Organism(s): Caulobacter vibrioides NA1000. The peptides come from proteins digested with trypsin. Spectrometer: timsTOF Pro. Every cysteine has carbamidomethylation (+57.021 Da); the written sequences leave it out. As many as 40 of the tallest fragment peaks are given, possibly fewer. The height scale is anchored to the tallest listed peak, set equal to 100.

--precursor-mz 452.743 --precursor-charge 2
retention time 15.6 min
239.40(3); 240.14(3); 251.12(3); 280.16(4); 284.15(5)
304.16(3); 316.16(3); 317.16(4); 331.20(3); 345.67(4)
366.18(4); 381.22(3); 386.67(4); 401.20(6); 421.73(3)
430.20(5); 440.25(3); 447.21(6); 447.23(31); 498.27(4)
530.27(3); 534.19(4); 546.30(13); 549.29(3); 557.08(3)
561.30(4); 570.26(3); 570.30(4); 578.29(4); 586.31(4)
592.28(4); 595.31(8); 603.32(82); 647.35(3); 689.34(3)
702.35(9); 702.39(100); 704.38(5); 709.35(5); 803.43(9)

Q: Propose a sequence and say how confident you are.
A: {"TTVGVNASR": 0.99}

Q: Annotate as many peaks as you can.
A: 316.16 [y3-NH3] | 440.25 [b5-H2O] | 447.23 [y4] | 546.30 [y5] | 603.32 [y6] | 702.39 [y7] | 803.43 [y8]

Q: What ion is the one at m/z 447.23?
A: What appears at m/z 447.23 is y4, namely the last 4 residues (NASR), charge 1+.

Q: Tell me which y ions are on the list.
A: y4, y5, y6, y7 and y8.

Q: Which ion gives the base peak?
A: The peak at m/z 702.39 is the ion y7, which here means the last 7 residues (VGVNASR), charge 1+.